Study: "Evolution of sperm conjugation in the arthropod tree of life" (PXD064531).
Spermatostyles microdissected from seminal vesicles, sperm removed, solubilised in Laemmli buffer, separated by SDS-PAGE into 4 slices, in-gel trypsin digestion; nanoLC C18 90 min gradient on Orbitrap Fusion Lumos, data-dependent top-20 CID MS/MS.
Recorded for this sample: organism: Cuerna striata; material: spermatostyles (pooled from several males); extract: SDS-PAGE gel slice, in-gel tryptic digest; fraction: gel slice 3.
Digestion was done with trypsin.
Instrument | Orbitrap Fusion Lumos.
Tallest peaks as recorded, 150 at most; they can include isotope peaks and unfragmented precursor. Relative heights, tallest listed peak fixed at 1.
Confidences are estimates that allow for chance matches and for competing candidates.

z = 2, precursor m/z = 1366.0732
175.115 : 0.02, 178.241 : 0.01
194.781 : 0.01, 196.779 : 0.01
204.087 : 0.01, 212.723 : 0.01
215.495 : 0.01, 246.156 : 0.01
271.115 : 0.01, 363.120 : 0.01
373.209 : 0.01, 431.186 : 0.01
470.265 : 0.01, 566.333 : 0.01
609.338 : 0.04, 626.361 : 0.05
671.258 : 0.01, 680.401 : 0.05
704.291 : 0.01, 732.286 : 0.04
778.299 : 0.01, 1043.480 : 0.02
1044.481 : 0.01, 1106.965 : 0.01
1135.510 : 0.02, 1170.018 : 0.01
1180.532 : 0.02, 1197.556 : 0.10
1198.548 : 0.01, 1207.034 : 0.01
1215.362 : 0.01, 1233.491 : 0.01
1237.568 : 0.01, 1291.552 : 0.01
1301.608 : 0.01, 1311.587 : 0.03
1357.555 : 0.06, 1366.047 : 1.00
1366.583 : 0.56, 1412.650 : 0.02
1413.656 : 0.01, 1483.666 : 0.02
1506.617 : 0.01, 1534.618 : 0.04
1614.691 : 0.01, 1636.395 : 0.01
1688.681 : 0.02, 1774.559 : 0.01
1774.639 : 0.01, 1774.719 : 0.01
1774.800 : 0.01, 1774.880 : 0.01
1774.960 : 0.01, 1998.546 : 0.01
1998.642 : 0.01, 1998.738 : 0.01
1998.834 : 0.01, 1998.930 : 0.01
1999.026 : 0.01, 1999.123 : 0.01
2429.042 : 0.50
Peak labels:
y2: 246.156
y6: 626.361
y9: 1043.480
y11: 1197.556
y12: 1311.587
y13: 1412.650
y14: 1483.666
y15: 1614.691
y21 2+: 1135.510
b6: 732.286
b13: 1534.618
b15: 1688.681
y6-NH3: 609.338
y11-NH3: 1180.532
y22-NH3 2+: 1207.034
a13: 1506.617
parent-NH3 2+: 1357.555
internal-C(cam)MA: 363.120
internal-C(cam)GGR: 431.186
y9 isotope: 1044.481
y13 isotope: 1413.656
Leading candidate: WDC(cam)GGRPQC(cam)MATNPGPC(cam)C(cam)PPSVAR - 90%
Modifications: carbamidomethylation on C3, carbamidomethylation on C9, carbamidomethylation on C17 and carbamidomethylation on C18 | Elemental formula: C110H171N37O35S5 | Error: -0.9 ppm | Backbone bonds with an ion: 10 of 23 | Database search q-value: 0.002 | Neutral mass: 2730.132 Da